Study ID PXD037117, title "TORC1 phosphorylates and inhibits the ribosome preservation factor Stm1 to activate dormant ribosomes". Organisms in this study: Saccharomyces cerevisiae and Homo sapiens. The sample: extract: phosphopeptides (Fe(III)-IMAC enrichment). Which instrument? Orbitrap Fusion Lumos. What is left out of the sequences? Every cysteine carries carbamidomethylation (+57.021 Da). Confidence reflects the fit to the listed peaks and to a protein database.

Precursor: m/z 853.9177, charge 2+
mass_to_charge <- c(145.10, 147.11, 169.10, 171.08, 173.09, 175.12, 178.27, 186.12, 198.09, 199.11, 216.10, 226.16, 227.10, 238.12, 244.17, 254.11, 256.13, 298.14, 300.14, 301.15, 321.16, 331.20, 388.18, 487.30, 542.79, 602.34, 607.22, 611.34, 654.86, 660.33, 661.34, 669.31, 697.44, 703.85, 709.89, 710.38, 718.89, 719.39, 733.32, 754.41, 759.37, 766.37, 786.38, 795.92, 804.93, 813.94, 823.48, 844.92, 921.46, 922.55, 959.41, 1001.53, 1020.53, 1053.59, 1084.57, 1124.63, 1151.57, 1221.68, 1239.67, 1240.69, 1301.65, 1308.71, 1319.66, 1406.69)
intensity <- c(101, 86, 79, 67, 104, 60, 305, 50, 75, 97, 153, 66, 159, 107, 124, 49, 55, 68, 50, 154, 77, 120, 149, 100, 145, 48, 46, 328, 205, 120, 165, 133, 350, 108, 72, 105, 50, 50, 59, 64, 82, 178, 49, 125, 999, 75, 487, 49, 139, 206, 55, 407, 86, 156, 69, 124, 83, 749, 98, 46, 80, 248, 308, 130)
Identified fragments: 145.10 = a2 | 147.11 = y1 | 169.10 = internal-PA | 173.09 = b2 | 198.09 = internal-QS-H2O | 216.10 = internal-QS | 226.16 = y2-H2O | 238.12 = internal-SPA-H2O | 244.17 = y2 | 256.13 = internal-SPA | 300.14 = internal-PAM | 301.15 = b3 | 331.20 = y3 | 388.18 = b4 | 487.30 = y4 | 611.34 = y12-H3PO4(2+) | 654.86 = y13-H3PO4(2+) | 660.33 = y12(2+) | 697.44 = y6 | 703.85 = y13(2+) | 718.89 = y14-H3PO4(2+) | 719.39 = y14-H3PO4(2+) isotope | 754.41 = y15-H3PO4(2+) | 759.37 = y14-NH3(2+) | 786.38 = b8 | 804.93 = precursor-H3PO4(2+) | 823.48 = y8-H3PO4 | 844.92 = precursor-H2O(2+) | 921.46 = y8 | 922.55 = y9-H3PO4 | 1020.53 = y9 | 1053.59 = y10-H3PO4 | 1124.63 = y11-H3PO4 | 1151.57 = y10 | 1221.68 = y12-H3PO4 | 1301.65 = y12-H2O | 1308.71 = y13-H3PO4 | 1319.66 = y12 | 1406.69 = y13
Candidate peptides:
1. TAQSPAMVGS[Phospho]PIRSPK (confidence 0.99)
Elemental formula: C69H120N21O25PS
Precursor error: -0.8 ppm
Cleavages seen: 11 of 15
Order not fixed by the main ion series: T1-A2, P5-A6, G9-S10, P11-I12